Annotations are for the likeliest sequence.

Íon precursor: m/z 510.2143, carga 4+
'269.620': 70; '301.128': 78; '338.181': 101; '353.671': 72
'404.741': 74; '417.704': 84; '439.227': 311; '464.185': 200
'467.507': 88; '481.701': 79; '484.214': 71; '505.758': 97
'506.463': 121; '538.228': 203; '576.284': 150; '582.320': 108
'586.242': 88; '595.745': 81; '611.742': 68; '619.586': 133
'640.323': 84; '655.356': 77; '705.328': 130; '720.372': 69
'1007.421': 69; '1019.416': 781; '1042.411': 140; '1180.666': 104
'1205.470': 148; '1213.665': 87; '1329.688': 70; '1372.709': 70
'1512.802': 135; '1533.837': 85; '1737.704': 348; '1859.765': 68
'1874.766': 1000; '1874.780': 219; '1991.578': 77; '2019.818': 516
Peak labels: {"705.33": "y6", "481.70": "y8++ +PC[Carbamidomethyl]", "1737.70": "y15", "1019.42": "precursor++"}
Candidates, best first:
1) NSVPTSQC[Carbamidomethyl]SDPC[Carbamidomethyl]APNEM[Oxidation]K (0.60)

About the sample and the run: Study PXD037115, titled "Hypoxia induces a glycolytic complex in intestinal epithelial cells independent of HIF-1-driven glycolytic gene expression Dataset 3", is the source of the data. Species sampled: Homo sapiens. Sample conditions: strain: Caco-2; material: cells. Enzyme: trypsin. Instrument for these spectra: Q Exactive. Fragment m/z values are singly charged equivalents where a charge could be assigned, and as recorded otherwise.